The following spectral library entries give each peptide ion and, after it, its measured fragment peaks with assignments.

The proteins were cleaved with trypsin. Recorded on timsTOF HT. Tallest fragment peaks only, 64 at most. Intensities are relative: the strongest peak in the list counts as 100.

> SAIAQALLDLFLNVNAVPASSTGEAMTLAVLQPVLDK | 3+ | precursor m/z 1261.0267
m/z 2028.073 intensidad 100 "y20"
m/z 571.346 intensidad 56 "y5"
m/z 3764.804 intensidad 50
m/z 699.404 intensidad 35 "y6"
m/z 3747.795 intensidad 31
m/z 2312.215 intensidad 29 "y23"
m/z 812.490 intensidad 25 "y7"
m/z 997.453 intensidad 25
m/z 1256.604 intensidad 22
m/z 911.556 intensidad 22 "y8"
m/z 1110.531 intensidad 21
m/z 982.594 intensidad 20 "y9"
m/z 2410.141 intensidad 20
m/z 362.203 intensidad 20
m/z 2509.205 intensidad 17
m/z 1753.993 intensidad 16 "b17"
m/z 2769.356 intensidad 16
m/z 2055.000 intensidad 15
m/z 3781.043 intensidad 15 "p"
m/z 2525.332 intensidad 13 "y25"
m/z 1954.929 intensidad 12
m/z 936.514 intensidad 12
m/z 2067.002 intensidad 12
m/z 996.574 intensidad 11 "b10"
m/z 789.446 intensidad 11
m/z 461.272 intensidad 10
m/z 897.380 intensidad 10
m/z 574.358 intensidad 10
m/z 827.965 intensidad 9
m/z 3729.771 intensidad 9
m/z 2869.474 intensidad 8
m/z 3588.148 intensidad 8
m/z 2281.091 intensidad 8
m/z 701.311 intensidad 8
m/z 2638.413 intensidad 8 "y26"
m/z 768.463 intensidad 8 "b8"
m/z 2781.441 intensidad 8 "b28-H2O"
m/z 1881.930 intensidad 8
m/z 1391.226 intensidad 8
m/z 375.223 intensidad 7 "y3"
m/z 1143.641 intensidad 7 "b11"
m/z 3763.301 intensidad 7
m/z 3763.042 intensidad 7
m/z 1810.894 intensidad 7
m/z 1196.720 intensidad 7 "y11"
m/z 2785.481 intensidad 6 "y27"
m/z 943.451 intensidad 6
m/z 1095.676 intensidad 6 "y10"
m/z 1256.723 intensidad 6 "b12"
m/z 2969.563 intensidad 6 "b30"
m/z 1117.520 intensidad 6
m/z 2454.294 intensidad 6 "b25"
m/z 883.489 intensidad 6 "b9"
m/z 933.399 intensidad 6
m/z 2868.420 intensidad 5
m/z 655.378 intensidad 5 "b7"
m/z 1711.822 intensidad 5
m/z 1064.070 intensidad 5 "y21^2"
m/z 832.349 intensidad 5
m/z 1952.968 intensidad 5
m/z 1216.587 intensidad 5
m/z 978.969 intensidad 5
m/z 1469.817 intensidad 5
m/z 1329.143 intensidad 5
Estimated confidence: 99%